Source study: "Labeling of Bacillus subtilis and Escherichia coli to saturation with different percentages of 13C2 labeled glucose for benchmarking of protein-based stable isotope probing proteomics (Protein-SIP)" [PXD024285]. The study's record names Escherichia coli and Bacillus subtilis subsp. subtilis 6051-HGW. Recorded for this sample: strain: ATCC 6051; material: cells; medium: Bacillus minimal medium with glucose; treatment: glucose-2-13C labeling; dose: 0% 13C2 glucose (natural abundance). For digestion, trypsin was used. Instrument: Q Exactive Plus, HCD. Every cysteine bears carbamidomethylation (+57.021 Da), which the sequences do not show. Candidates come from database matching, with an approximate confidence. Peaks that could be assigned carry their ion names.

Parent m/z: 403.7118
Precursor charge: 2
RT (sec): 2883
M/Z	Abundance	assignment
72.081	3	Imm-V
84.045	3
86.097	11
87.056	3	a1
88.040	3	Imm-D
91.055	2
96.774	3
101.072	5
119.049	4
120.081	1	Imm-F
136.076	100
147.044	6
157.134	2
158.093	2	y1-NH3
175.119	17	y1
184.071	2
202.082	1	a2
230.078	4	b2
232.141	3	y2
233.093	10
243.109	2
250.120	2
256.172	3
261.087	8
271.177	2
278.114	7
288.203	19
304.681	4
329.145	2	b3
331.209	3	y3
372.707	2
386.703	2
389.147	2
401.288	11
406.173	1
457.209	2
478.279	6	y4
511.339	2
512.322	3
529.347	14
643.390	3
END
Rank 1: NDVFVGR, firm
Modifications: none | Chemical formula: C35H55N11O11 | Monoisotopic mass: 805.4083 Da | Explained intensity: 16% | Cleavages seen: 5 of 6 | Organism: Bacillus subtilis